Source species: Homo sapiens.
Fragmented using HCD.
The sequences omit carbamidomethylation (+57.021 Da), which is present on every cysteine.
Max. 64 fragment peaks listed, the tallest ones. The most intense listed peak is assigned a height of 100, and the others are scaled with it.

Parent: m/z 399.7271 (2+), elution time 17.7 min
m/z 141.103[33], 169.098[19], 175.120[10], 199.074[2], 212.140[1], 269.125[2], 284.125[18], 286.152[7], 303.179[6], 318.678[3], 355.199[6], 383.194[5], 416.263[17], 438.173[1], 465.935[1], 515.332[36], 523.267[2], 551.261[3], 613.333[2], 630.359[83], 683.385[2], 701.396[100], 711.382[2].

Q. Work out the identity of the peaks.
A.
mz,ion
141.103,a2
169.098,b2
175.120,y1
284.125,b3
286.152,y2-NH3
303.179,y2
355.199,a4
383.194,b4
416.263,y3
515.332,y4
613.333,y5-NH3
630.359,y5
683.385,y6-H2O
701.396,y6

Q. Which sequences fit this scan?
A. PADVIQR
Reliability: 99%
Lower-ranked matches: none found

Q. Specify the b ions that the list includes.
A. b2, b3 and b4.

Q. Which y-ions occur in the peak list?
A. y1, y2, y3, y4, y5 and y6.